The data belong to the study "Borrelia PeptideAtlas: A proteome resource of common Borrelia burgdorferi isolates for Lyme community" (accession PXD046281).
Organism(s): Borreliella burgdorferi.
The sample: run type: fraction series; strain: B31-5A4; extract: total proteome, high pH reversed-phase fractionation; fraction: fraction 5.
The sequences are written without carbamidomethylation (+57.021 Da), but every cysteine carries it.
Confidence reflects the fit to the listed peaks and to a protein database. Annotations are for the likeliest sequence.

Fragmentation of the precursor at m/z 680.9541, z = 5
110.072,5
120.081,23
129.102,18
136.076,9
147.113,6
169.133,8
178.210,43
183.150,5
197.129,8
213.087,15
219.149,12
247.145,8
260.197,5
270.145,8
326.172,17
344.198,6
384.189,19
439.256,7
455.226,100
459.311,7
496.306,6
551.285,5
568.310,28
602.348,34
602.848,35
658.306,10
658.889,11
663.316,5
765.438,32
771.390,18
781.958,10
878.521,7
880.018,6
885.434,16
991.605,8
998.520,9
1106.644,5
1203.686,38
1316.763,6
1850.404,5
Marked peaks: no assignments
Proposed peptide: no reliable match
Measured neutral mass: 3399.734 Da